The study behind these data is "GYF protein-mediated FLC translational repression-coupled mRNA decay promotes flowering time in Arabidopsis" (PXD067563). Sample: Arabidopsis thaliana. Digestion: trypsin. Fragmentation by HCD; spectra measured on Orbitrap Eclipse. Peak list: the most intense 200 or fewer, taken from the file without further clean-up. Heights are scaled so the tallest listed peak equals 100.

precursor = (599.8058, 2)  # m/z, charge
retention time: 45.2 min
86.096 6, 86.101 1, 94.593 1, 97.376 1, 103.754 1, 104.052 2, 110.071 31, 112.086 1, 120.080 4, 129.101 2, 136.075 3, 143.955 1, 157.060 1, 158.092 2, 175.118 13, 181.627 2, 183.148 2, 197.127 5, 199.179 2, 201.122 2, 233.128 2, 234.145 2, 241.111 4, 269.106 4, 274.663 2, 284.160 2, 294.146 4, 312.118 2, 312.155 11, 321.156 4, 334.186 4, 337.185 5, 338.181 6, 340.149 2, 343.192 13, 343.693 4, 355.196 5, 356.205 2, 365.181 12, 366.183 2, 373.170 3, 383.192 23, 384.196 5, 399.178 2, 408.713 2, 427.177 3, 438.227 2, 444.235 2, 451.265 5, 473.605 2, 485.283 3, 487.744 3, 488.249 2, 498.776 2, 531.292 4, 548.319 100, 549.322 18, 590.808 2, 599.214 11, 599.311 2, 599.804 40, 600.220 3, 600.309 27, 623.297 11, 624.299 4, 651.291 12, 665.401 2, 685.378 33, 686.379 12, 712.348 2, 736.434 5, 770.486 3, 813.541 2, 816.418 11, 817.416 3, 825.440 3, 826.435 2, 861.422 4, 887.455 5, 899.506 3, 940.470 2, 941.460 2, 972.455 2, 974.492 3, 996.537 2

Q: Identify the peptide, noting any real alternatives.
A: [-17.0265]-QLSAMHPIYR
Assignment confidence: 99%

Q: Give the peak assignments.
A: 175.118: y1, 338.181: y2, 451.265: y3, 548.319: y4, 685.378: y5, 343.192: y5 2+, 816.418: y6, 408.713: y6 2+, 887.455: y7, 444.235: y7 2+, 974.492: y8, 487.744: y8 2+, 312.155: b3, 383.192: b4, 651.291: b6, 861.422: b8, 158.092: y1-NH3, 321.156: y2-NH3, 531.292: y4-NH3, 294.146: b3-H2O, 365.181: b4-H2O, 197.127: a2, 284.160: a3, 355.196: a4, 623.297: a6, 599.804: prec 2+, 201.122: LS internal, 241.111: MH-CO internal, 269.106: MH internal, 427.177: SAMH internal, 86.096: imm. L/I, 104.052: imm. M, 110.071: imm. H, 112.086: imm. R-NH3, 136.075: imm. Y, 343.693: y5 2+ isotope, 366.183: b4-H2O isotope, 384.196: b4 isotope, 488.249: y8 2+ isotope, 549.322: y4 isotope, 600.309: prec 2+ isotope, 624.299: a6 isotope, 686.379: y5 isotope, 817.416: y6 isotope

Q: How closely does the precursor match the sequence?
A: +0.5 ppm, based on a calculated m/z of 599.8055.

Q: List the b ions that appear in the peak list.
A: b3, b4, b6 and b8.

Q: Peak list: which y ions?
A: y1, y2, y3, y4, y5, y6, y7 and y8.